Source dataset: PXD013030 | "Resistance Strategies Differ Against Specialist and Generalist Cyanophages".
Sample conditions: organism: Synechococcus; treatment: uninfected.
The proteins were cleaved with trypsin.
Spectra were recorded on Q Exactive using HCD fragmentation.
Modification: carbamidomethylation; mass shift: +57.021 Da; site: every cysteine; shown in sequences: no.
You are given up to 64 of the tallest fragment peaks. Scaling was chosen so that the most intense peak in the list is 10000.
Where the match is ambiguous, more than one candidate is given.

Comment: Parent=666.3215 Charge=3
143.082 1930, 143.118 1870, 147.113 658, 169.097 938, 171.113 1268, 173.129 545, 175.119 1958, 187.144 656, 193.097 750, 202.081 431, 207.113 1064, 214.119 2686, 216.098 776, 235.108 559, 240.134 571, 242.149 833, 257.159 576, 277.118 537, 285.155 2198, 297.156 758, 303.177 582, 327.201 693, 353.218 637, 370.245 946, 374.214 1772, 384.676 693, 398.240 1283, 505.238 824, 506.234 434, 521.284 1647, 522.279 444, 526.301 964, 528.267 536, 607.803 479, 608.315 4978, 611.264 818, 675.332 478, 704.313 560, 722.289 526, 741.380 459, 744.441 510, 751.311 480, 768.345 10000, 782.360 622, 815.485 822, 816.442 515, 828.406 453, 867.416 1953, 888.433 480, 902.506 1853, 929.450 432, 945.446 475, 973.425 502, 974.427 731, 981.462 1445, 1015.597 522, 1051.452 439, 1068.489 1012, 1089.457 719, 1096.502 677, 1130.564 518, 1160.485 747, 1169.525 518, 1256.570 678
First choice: AAAALQSQSTSNVCSFAQR, probability 0.99
PTMs: only the fixed ones | Molecular formula: C81H133N27O30S | Theoretical neutral mass: 1995.9432 Da | Precursor error: -0.3 ppm | Intensity explained: 64% | Bond coverage: 16 of 18 | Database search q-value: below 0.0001 | Neutral mass: 1995.943 Da
Ion assignments:
| m/z | ion |
|---|---|
| 175.119 | y1 +R |
| 303.177 | y2 +Q |
| 374.214 | y3 +A |
| 521.284 | y4 +F |
| 608.315 | y5 +S |
| 768.345 | y6 +C |
| 384.676 | y6++ |
| 867.416 | y7 +V |
| 981.462 | y8 +N |
| 1068.489 | y9 +S |
| 1169.525 | y10 +T |
| 1256.570 | y11 +S |
| 143.082 | b2 +AA |
| 214.119 | b3 +A |
| 285.155 | b4 +A |
| 398.240 | b5 +L |
| 526.301 | b6 +Q |
| 741.380 | b8 +SQ |
| 751.311 | y6-NH3 |
| 1051.452 | y9-NH3 |
| 257.159 | a4 |
| 370.245 | a5 |
| 202.081 | internal-SN |
| 207.113 | internal-SF-CO |
| 216.098 | internal-QS |
| 235.108 | internal-SF |
| 242.149 | internal-LQ |
| 327.201 | internal-AAAL |